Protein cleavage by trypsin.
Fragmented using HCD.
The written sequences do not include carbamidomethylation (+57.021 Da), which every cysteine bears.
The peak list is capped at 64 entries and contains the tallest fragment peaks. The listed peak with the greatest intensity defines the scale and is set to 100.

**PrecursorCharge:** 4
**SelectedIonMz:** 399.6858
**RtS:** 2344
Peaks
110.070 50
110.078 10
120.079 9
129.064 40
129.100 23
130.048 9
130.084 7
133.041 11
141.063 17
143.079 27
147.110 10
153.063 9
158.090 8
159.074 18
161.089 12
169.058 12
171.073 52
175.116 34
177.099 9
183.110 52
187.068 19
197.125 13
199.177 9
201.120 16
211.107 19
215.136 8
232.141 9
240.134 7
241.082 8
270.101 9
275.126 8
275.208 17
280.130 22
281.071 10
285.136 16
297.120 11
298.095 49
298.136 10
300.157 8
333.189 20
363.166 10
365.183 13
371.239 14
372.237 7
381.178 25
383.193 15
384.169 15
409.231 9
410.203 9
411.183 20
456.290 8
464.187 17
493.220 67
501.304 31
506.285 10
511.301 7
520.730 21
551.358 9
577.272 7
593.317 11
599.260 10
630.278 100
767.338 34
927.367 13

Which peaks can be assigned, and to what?
232.141 [y2] | 333.189 [y3] | 493.220 [y4] | 630.278 [y5] | 767.338 [y6] | 384.169 [y6++] | 927.367 [y7] | 464.187 [y7++] | 520.730 [y8++] | 577.272 [y9++] | 129.064 [b2] | 297.120 [b4-NH3] | 300.157 [GEI internal] | 411.183 [LCH internal] | 110.070 [imm H]

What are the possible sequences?
GAQGEILCHHCTGR, secure

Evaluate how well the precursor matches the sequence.
That is an error of +3.0 ppm, since the calculated m/z is 399.6846.

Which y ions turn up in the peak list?
y2, y3, y4, y5, y6, y7, y8 and y9.

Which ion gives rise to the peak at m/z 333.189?
For m/z 333.189, the assignment is y3: the last 3 residues (TGR), charge 1+.

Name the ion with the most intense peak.
What appears at m/z 630.278 is y5, namely the last 5 residues (HCTGR), charge 1+.